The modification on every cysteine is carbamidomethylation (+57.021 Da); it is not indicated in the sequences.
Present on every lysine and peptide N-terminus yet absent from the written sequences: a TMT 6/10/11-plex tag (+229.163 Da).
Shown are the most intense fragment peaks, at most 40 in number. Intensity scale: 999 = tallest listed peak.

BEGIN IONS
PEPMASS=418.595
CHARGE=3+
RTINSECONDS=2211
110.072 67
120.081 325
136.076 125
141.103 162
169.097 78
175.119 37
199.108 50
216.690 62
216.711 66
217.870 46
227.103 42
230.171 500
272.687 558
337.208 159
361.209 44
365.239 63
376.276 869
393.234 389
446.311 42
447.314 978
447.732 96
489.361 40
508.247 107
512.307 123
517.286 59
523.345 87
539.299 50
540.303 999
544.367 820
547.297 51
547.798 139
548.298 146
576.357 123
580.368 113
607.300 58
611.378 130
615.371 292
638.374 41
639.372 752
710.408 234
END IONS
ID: YFVAPAK, probability 98%
Theoretical neutral mass: 1252.7585 Da | Explained intensity: 78% | Backbone bonds with an ion: 6 of 6 | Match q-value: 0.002 | Precursor neutral mass: 1252.763 Da
Interpreted peaks: 540.303 -> b2 | 447.314 -> y2 | 376.276 -> y1 | 544.367 -> y3 | 639.372 -> b3 | 272.687 -> y3²⁺ | 230.171 -> intact tag | 393.234 -> b1 | 120.081 -> imm. F | 710.408 -> b4 | 141.103 -> internal AP-CO | 611.378 -> a3 | 136.076 -> imm. Y | 512.307 -> a2 | 169.097 -> internal AP | 365.239 -> a1

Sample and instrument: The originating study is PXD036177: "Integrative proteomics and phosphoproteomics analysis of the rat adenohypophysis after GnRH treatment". The sample under study is from Rattus norvegicus. The sample: material: adenohypophysis; multiplexed conditions: negative control and GnRH (gonadorelin) treated. The digestion used trypsin. Instrument: Q Exactive HF; fragmentation: HCD.